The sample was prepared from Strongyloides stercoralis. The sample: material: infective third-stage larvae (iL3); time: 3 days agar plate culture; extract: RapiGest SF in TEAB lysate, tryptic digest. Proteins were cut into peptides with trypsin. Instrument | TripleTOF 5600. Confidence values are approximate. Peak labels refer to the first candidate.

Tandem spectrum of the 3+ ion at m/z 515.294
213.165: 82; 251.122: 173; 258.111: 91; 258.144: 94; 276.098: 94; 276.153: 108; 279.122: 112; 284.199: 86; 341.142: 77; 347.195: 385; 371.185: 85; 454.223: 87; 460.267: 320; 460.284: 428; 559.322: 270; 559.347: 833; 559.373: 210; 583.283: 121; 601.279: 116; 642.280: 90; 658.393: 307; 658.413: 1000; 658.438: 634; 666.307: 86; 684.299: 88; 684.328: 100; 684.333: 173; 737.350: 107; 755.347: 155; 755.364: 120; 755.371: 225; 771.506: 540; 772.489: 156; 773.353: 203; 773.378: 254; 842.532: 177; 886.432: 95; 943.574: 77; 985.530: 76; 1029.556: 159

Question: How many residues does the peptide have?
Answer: 15 residues long.

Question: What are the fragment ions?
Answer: 276.153: y2 +EK; 347.195: y3 +A; 460.284: y4 +L; 559.347: y5 +V; 658.413: y6 +V; 771.506: y7 +L; 842.532: y8 +A; 943.574: y9 +T; 371.185: b4; 601.279: b6 +TE; 773.378: b8 +TA; 985.530: b10 +LV; 258.144: y2-H2O; 454.223: b5-H2O; 583.283: b6-H2O; 684.328: b7-H2O; 755.364: b8-H2O; 258.111: internal GEA; 284.199: internal ALV

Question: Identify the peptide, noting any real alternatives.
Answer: IGEATETALVVLAEK
Confidence: secure, 99%
Not ruled out: -

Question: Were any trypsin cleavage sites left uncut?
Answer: Missed cleavages: none.